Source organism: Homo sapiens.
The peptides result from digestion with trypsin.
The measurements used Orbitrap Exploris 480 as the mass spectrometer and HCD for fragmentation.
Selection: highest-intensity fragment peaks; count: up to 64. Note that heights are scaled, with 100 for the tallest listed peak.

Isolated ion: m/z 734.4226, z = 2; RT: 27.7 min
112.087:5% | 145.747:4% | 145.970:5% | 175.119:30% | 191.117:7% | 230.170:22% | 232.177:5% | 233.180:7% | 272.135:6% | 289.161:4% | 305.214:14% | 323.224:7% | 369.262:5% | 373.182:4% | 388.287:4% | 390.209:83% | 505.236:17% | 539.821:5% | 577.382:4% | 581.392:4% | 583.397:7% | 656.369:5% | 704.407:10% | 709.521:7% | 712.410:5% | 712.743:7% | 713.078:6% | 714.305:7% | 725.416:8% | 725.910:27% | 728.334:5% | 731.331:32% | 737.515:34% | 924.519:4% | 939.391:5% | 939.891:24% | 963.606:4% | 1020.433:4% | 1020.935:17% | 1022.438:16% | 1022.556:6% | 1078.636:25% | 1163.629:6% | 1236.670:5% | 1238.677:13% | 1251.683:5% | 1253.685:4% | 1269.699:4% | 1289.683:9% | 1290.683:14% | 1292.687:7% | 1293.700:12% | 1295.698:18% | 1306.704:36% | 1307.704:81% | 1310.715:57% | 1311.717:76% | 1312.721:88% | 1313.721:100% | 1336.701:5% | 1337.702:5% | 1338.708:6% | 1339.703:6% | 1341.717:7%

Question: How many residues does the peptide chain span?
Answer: Number of residues: 7.

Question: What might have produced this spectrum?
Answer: [+304.2071]-K[+304.2071]PEDTNR
Estimated probability: 0.95

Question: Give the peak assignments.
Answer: immonium R-NH3 112.087; y1 175.119; y2-NH3 272.135; y2 289.161; cleaved tag 305.214; y3-NH3 373.182; y3 390.209; y4 505.236; b4++ 539.821; a1 709.521; y6-NH3 714.305; precursor-H2O++ 725.416; precursor-NH3++ 725.910; y6 731.331; b1 737.515; b3 963.606; b4 1078.636

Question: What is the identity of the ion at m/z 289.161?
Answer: The identity of the m/z 289.161 peak is y2: the last 2 residues (NR), charge 1+.

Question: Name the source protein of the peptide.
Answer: Scaffold protein ILK (ILK, Q13418), residues 364 to 370.

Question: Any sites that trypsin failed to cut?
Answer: No missed sites.